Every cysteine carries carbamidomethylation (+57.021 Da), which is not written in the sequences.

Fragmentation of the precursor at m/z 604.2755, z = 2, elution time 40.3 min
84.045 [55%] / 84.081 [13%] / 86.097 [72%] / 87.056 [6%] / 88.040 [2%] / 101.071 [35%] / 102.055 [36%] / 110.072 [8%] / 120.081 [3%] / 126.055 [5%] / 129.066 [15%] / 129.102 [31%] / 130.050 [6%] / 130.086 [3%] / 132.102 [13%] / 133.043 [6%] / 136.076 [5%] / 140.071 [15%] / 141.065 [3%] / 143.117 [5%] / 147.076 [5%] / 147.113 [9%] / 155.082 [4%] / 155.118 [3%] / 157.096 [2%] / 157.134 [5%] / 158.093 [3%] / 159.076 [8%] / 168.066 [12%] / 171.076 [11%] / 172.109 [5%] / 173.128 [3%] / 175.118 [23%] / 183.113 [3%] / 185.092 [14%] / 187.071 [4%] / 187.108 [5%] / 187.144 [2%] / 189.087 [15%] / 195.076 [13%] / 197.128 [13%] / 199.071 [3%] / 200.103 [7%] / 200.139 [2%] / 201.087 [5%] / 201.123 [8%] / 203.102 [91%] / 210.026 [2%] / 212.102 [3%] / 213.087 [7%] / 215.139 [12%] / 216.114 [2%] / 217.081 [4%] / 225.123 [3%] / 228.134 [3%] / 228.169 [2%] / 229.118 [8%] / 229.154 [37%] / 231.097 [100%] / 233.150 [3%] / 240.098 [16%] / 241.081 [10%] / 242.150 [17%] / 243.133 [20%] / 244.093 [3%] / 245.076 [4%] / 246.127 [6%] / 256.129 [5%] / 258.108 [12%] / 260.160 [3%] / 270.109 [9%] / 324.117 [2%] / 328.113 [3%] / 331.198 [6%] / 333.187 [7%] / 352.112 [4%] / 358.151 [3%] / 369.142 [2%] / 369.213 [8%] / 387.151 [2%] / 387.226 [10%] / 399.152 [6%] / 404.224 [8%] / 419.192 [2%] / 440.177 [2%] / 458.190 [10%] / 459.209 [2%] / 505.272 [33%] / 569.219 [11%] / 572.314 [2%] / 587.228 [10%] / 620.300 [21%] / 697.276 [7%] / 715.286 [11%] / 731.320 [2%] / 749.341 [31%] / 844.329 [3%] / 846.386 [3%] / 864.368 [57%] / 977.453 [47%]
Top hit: TEIDEDTASAR (confidence 99%)
Molecular formula: C47H78N14O23
Calculated monoisotopic mass: 1206.5364 Da
Precursor error: +0.0 ppm
Share of listed intensity explained: 56%
Bonds covered: 8 of 10
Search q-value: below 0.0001
Protein's organism: Danio rerio
Measured neutral mass: 1206.536 Da
Order taken from the database: T1-E2, S9-A10
Peak labels:
175.118: y1
333.187: y3
404.224: y4
505.272: y5
620.300: y6
749.341: y7
864.368: y8
977.453: y9
231.097: b2
459.209: b4
158.093: y1-NH3
213.087: b2-H2O
203.102: a2
141.065: internal AS-H2O
159.076: internal AS
189.087: internal DT-CO
199.071: internal DT-H2O
201.123: internal ID-CO
215.139: internal EI-CO
217.081: internal DT
225.123: internal EI-H2O
229.118: internal ID
243.133: internal EI
245.076: internal DE
84.045: Imm-E-H2O
86.097: Imm-L/I
88.040: Imm-D
102.055: Imm-E

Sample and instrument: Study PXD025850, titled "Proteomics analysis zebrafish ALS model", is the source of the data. Origin (species): Danio rerio. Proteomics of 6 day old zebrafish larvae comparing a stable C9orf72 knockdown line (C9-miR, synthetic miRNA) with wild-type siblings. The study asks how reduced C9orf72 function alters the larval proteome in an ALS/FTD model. The sample: material: whole larvae; time: 6 days post fertilization. Digested with trypsin. The instrument was Q Exactive.